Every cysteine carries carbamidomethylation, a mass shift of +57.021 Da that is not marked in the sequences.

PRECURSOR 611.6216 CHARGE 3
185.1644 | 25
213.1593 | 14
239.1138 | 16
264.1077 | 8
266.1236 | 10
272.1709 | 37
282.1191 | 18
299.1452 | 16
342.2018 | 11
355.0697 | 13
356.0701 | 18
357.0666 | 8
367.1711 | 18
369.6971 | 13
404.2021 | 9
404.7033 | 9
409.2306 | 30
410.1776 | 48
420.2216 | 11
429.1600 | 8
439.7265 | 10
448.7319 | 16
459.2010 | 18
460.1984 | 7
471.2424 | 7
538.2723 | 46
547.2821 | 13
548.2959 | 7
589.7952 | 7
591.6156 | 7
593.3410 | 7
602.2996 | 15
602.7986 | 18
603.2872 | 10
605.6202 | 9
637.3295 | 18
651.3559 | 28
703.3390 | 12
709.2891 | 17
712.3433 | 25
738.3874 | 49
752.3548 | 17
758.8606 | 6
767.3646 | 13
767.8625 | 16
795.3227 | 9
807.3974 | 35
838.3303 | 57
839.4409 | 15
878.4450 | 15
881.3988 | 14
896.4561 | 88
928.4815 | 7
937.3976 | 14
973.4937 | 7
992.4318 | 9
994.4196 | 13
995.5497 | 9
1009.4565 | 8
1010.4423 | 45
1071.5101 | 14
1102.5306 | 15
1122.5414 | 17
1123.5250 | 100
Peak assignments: 272.1709 [y2], 409.2306 [y3], 538.2723 [y4], 651.3559 [y5], 738.3874 [y6], 369.6971 [y6^2], 839.4409 [y7], 420.2216 [y7^2], 896.4561 [y8], 448.7319 [y8^2], 712.3433 [y13^2], 282.1191 [b2], 410.1776 [b3], 709.2891 [b6], 838.3303 [b7], 937.3976 [b8], 994.4196 [b9], 878.4450 [y8-H2O], 439.7265 [y8-H2O^2], 703.3390 [y13-H2O^2], 767.3646 [y14-H2O^2], 767.8625 [y14-NH3^2], 264.1077 [b2-H2O], 460.1984 [b8-H2O^2], 605.6202 [precursor-H2O^3], 266.1236 [int. HQ], 429.1600 [int. PSDE]
Sequence: [+43.0058]-THQPSDEVGTSIEHPR (0.99)
Modified residues: carbamylation on the N-terminus
Elemental formula: C75H117N25O29
Monoisotopic mass: 1831.8449 Da
Source protein: Ribonucleases P/MRP protein subunit POP1 (POP1, Q99575)
Residues: 752-767

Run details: Sample organism: Homo sapiens. Sample conditions: strain: BT-474; material: cultured breast cancer cells; extract: full proteome, hydrophilic strong anion exchange fractionation; fraction: 11. enzyme=trypsin. MS2 fragmentation method: HCD.